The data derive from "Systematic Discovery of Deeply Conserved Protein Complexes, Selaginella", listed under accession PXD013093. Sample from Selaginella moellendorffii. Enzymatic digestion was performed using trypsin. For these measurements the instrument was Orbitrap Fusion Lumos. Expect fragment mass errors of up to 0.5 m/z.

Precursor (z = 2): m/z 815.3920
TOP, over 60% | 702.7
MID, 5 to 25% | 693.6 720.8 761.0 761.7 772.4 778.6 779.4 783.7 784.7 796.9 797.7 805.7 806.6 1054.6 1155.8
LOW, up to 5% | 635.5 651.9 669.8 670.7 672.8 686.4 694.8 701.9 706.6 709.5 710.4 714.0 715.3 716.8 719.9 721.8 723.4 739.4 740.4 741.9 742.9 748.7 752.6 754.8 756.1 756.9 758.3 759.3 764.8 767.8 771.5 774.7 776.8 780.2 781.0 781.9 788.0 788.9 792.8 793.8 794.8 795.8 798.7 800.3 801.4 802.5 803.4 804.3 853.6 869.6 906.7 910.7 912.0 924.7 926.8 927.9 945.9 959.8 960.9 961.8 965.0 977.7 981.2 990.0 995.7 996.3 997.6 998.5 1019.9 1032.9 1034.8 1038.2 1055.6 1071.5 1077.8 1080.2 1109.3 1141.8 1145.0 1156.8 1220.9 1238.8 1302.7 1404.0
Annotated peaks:
  635.5 y5
  706.6 y6 +A
  910.7 y8 +GM[Oxidation]
  997.6 y9 +S
  1054.6 y10 +G
  1155.8 y11 +T
  1302.7 y12 +F
  995.7 b10
  906.7 b9-H2O
  977.7 b10-H2O
  1034.8 b11-H2O
  702.7 y13(2+) or b7-H2O
  806.6 precursor-H2O(2+)
  998.5 y9 M+1
  1055.6 y10 M+1
  1156.8 y11 M+1
Candidates: {"LLTFTGSGM[Oxidation]AGWNMK": "near certain"}
Mods: oxidation on M9
Elemental formula: C72H112N18O21S2
Monoisotopic mass: 1628.7691 Da
Precursor error: +0.2 ppm
Bonds covered: 7 of 14
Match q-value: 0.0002
Observed mass: 1628.769 Da
Stretches of unproven order: L1-T3, G8-M9, G11-K15